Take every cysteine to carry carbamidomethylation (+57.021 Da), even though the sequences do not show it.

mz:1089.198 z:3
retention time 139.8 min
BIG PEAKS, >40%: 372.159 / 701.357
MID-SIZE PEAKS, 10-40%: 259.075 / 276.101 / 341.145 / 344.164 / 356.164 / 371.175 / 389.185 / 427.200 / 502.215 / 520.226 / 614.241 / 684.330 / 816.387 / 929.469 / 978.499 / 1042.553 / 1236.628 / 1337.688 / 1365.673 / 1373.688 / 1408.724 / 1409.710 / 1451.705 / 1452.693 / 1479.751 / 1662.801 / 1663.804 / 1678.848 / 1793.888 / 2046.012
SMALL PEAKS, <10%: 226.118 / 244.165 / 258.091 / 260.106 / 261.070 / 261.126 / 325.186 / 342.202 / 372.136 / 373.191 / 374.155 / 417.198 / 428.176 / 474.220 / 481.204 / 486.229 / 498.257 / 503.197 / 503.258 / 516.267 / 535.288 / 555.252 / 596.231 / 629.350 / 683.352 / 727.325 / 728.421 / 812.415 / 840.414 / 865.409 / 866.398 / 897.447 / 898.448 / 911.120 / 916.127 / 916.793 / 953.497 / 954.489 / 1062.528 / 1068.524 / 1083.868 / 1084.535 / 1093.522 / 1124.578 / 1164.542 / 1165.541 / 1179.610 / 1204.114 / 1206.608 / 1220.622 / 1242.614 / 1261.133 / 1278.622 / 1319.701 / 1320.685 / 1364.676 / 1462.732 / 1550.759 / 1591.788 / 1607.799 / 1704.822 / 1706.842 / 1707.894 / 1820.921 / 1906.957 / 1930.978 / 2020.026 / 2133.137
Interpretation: QM(ox)LMPQDSADLLLDAQAATGHIIDPTNNQK 99%
Calculated monoisotopic mass: 3264.5755 Da | Share of listed intensity explained: 63% | Organism: Sparus aurata | Residues the ladder does not order: Q1-M2, P5-Q6, D7-A9, P25-T26, N27-K30
Explained peaks:
226.118 → internal PQ
258.091 → b2-H2O
259.075 → b2-NH3
261.126 → internal M(ox)L
276.101 → b2
325.186 → b3-CH4SO
341.145 → internal PQD
342.202 → internal DLL
371.175 → b3-H2O
372.159 → b3-NH3
389.185 → b3
428.176 → internal PQDS
486.229 → y4-NH3
502.215 → b4-H2O
503.197 → b4-NH3
503.258 → y4
520.226 → b4
555.252 → internal PTNNQ
614.241 → internal PQDSAD
683.352 → y6-H2O
684.330 → y6-NH3
701.357 → y6
727.325 → b6-H2O
816.387 → y7
897.447 → y17 2+
929.469 → y8
1042.553 → y9
1124.578 → y21 2+
1179.610 → y10
1236.628 → y11
1261.133 → y24 2+
1337.688 → y12
1364.676 → y26-H2O 2+
1373.688 → y26 2+
1408.724 → y13
1462.732 → y14-NH3
1479.751 → y14
1607.799 → y15
1678.848 → y16
1793.888 → y17
1906.957 → y18
2020.026 → y19
2133.137 → y20

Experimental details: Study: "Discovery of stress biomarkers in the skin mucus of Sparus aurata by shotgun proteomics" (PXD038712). Derived from Sparus aurata. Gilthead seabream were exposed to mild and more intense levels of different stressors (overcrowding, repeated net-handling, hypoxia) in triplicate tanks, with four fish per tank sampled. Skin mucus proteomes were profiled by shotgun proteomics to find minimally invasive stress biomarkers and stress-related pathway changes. Recorded for this sample: material: skin mucus; treatment: hypoxia. Proteins were digested with trypsin. These spectra were measured on Q Exactive.